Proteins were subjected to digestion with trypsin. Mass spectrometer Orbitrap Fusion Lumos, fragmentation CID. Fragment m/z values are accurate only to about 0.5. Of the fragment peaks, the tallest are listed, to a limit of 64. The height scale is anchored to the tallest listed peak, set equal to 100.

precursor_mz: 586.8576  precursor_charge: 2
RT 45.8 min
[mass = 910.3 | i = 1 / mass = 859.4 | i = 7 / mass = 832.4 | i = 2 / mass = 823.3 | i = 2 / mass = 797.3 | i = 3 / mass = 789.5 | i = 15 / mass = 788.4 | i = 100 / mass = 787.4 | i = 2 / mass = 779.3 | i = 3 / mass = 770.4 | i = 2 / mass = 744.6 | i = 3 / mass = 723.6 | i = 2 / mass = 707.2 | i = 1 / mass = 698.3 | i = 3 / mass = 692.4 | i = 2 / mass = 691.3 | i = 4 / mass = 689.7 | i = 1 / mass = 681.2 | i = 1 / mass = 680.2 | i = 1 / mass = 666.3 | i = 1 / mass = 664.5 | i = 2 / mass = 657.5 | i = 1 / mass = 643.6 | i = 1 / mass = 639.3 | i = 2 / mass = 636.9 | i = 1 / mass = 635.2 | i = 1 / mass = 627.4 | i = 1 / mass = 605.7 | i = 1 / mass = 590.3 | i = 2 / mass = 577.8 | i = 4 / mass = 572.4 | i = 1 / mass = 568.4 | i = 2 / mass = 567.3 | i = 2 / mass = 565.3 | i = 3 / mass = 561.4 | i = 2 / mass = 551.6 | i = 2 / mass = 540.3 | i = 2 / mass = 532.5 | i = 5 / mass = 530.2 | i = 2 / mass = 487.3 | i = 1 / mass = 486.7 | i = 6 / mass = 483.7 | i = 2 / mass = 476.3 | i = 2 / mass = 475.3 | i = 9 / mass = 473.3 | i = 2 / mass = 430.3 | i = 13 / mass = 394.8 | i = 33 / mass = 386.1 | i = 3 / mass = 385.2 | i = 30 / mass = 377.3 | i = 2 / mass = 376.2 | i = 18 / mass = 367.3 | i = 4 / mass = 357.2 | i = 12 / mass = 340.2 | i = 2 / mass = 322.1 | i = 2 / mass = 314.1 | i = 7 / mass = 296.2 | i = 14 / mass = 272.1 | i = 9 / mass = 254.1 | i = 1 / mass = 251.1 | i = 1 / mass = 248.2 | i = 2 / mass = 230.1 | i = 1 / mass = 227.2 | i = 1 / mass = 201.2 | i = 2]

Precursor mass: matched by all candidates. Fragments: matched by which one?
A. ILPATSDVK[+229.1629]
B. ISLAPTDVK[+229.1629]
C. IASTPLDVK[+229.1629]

B.

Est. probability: 0.99
Annotation:
mz,ion
788.4,y5
394.8,y5(2+)
385.2,b4
376.2,y1
789.5,y5 iso1
296.2,b3-H2O
430.3,y6(2+)
357.2,a4
475.3,y2
314.1,b3
859.4,y6
486.7,y7(2+)
577.8,prec-H2O(2+)
691.3,y4
367.3,b4-H2O
797.3,b8
698.3,b7
386.1,b4 iso1
565.3,b6-H2O
779.3,b8-H2O
201.2,b2
530.2,y8(2+)
692.4,y4 iso1
476.3,y2 iso1
377.3,y1 iso1